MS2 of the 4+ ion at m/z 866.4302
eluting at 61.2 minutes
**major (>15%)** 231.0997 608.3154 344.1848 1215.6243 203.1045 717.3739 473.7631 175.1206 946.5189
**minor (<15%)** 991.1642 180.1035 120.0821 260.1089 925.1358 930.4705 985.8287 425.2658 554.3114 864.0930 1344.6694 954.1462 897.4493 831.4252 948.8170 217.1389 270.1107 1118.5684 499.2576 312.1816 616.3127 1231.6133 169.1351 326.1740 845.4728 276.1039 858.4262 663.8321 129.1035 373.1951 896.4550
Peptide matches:
  TELMQASLDQSVTHLM[+15.9949]GLFEPGDTKYEIHR: medium, 70%
  TELM[+15.9949]QASLDQSVTHLMGLFEPGDTKYEIHR: very low, 25%
Source protein: Intestinal-type alkaline phosphatase (ALPI, P09923); Protein positions: 270-299; Neutral mass: 3461.692 Da
Marked peaks, taking the likeliest candidate: 231.0997: b(2) | 608.3154: y(10)(2+) | 344.1848: b(3) | 1215.6243: y(10) | 203.1045: a(2) | 717.3739: y(5) | 473.7631: y(7)(2+) | 175.1206: y(1) | 946.5189: y(7) | 120.0821: F immonium | 260.1089: int(MQ) | 930.4705: y(24)(3+) | 425.2658: y(3) | 554.3114: y(4) | 1344.6694: y(11) | 954.1462: y(25)(3+) | 831.4252: y(14)(2+) | 270.1107: int(PGD) | 1118.5684: y(9) | 499.2576: int(PGDTK) | 312.1816: y(2) | 326.1740: b(3)-H2O | 845.4728: y(6) | 663.8321: y(11)-H2O(2+) | 373.1951: int(LMQ)

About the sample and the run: The sample comes from Homo sapiens. Protease used: trypsin. Fragmentation: HCD.